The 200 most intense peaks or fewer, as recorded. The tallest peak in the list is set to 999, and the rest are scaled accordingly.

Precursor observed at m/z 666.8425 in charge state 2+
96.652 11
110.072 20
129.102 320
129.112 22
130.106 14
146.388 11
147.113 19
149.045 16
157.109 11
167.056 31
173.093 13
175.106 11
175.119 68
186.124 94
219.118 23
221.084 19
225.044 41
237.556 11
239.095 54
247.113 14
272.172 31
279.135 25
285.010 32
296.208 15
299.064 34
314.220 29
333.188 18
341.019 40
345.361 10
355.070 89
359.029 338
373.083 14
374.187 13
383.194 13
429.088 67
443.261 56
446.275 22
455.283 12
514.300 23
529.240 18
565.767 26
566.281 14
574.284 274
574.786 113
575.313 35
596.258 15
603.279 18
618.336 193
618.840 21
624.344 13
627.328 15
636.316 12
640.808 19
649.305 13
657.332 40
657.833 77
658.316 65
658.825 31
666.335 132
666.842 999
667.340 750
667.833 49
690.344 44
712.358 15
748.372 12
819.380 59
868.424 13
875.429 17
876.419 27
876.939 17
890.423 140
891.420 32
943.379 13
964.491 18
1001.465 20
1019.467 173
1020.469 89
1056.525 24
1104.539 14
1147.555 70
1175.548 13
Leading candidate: GKKEAEDELSAR - 99%
PTMs: none; Error: +1.8 ppm; Intensity explained: 59%; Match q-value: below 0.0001; Species: Homo sapiens; Neutral mass: 1331.670 Da
Interpreted peaks: y1-H2O = 157.11 | y1 = 175.12 | b2 = 186.12 | b3-H2O = 296.21 | b3 = 314.22 | y3 = 333.19 | b4 = 443.26 | y4 = 446.28 | b5 = 514.30 | y10-NH3++ = 565.77 | y10++ = 574.28 | y10++ isotope = 574.79 | y5 = 575.31 | precursor-H2O++ = 657.83 | precursor++ = 666.84 | precursor++ isotope = 667.34 | y6 = 690.34 | y7 = 819.38 | y8 = 890.42 | y8 isotope = 891.42 | y9-H2O = 1001.47 | y9 = 1019.47 | y9 isotope = 1020.47 | y10 = 1147.56

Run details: The study's record names Homo sapiens and Mus musculus. Protease used: trypsin. Instrument: Q Exactive.